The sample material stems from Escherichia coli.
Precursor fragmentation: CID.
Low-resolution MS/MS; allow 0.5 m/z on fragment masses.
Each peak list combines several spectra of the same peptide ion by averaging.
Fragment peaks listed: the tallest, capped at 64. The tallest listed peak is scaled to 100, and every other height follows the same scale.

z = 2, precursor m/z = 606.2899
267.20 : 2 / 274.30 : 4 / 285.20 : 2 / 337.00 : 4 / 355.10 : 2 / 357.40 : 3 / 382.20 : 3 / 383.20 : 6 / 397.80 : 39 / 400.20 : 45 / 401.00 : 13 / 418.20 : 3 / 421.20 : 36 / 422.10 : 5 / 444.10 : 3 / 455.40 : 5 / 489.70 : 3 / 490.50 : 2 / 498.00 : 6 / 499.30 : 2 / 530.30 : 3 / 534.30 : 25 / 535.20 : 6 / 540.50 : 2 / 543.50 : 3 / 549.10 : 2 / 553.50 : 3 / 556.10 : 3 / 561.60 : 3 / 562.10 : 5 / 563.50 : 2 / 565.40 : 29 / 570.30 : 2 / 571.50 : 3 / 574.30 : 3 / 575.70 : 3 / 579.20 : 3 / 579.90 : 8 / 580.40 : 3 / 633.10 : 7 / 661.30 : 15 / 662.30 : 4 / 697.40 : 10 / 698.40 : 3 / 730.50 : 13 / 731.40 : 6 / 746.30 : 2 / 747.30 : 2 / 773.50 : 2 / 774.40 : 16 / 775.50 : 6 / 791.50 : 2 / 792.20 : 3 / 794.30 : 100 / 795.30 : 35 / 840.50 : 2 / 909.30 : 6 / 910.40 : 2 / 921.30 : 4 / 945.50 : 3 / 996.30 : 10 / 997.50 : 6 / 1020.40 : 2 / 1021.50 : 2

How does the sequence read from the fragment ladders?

The precursor ion (m/z 606.2899, charge 2+) has a neutral mass of 1210.565 Da.

y ions in order from the C-terminus, measured from water plus a proton (19.018):
y2 274.30: +255.28 = a mass that would fit R + V
y3 421.20: +146.90 = a gap consistent with F, or M(+15.99)
y4 534.30: +113.10 = L/I
y5 697.40: +163.10 = Y
y6 794.30: +96.90 = P
y7 909.30: +115.00 = D
y8 996.30: +87.00 = S
Delta mass, final y ion to intact peptide (MH+): 215.27 = a mass that would fit K/Q + S, or N + T

So far the sequence reads [215.27 Da]SDPYL[146.90 Da][255.28 Da], with masses in place of the unread parts. Any L could be I.

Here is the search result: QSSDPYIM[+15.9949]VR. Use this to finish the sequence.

- QS: calculated 215.091, observed 215.27
- M[+15.9949]: calculated 147.035, observed 146.90
- VR: calculated 255.170, observed 255.28
Whole peptide: calculated 1210.565 Da, measured 1210.565.

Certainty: 99%
Matched peaks: 794.30: y6 | 400.20: b4-H2O | 397.80: y6^2 | 421.20: y3 | 795.30: y6 13C | 534.30: y4 | 774.40: b7-NH3 | 661.30: b6-NH3 | 697.40: y5 | 996.30: y8 | 775.50: b7-NH3 13C | 535.20: y4 13C | 909.30: y7 | 422.10: y3 13C | 662.30: b6-NH3 13C | 921.30: b8-NH3 | 274.30: y2 | 418.20: b4 | 698.40: y5 13C | 1020.40: b9-NH3 | 285.20: b3-H2O